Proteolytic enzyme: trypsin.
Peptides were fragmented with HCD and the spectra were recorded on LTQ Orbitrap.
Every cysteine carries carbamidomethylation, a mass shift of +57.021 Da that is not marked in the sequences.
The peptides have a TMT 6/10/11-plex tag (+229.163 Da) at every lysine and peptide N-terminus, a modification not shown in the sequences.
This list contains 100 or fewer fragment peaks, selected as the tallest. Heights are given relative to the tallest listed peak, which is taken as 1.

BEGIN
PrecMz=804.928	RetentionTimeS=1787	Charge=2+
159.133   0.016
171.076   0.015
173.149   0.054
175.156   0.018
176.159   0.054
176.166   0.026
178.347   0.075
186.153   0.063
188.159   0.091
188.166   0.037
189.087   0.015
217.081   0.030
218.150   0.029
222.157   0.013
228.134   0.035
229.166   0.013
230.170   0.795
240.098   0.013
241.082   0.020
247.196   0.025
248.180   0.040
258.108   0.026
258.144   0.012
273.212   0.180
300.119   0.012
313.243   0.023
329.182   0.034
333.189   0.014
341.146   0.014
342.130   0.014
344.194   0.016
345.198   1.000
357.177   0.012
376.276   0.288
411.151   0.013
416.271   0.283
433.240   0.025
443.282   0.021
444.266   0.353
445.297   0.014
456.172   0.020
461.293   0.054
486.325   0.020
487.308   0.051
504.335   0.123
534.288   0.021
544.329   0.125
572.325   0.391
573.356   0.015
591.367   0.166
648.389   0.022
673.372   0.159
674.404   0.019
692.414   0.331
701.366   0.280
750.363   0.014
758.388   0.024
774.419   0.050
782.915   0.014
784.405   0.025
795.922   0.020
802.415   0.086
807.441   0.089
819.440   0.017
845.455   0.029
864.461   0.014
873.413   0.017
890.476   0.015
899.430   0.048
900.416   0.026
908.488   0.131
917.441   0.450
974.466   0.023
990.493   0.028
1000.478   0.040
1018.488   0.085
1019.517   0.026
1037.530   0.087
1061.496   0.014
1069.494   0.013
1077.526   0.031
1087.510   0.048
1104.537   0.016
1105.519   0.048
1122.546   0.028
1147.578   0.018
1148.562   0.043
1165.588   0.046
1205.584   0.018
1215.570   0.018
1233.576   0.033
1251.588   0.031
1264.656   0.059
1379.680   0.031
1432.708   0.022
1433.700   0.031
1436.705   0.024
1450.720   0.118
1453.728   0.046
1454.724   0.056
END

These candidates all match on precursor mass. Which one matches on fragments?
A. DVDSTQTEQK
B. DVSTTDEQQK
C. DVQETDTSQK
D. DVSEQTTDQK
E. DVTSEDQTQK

DVQETDTSQK, candidate C.

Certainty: 0.99
Fragment matches: 171.08 [internal TS-H2O], 189.09 [internal TS], 217.08 [internal TD], 228.13 [internal VQ], 230.17 [whole tag], 240.10 [internal QE-H2O], 258.11 [internal QE], 345.20 [b1], 357.18 [internal VQE], 376.28 [y1], 416.27 [a2], 444.27 [b2], 486.33 [y2-H2O], 487.31 [y2-NH3], 504.34 [y2], 544.33 [a3], 572.33 [b3], 573.36 [y3-H2O], 591.37 [y3], 673.37 [a4], 674.40 [y4-H2O], 692.41 [y4], 701.37 [b4], 774.42 [a5], 784.41 [b5-H2O], 795.92 [parent-H2O²⁺], 802.42 [b5], 807.44 [y5], 890.48 [y6-H2O], 899.43 [b6-H2O], 900.42 [b6-NH3], 908.49 [y6], 917.44 [b6], 990.49 [a7], 1000.48 [b7-H2O], 1018.49 [b7], 1019.52 [y7-H2O], 1037.53 [y7], 1077.53 [a8], 1087.51 [b8-H2O], 1105.52 [b8], 1147.58 [y8-H2O], 1148.56 [y8-NH3], 1165.59 [y8], 1205.58 [a9], 1215.57 [b9-H2O], 1233.58 [b9], 1264.66 [y9]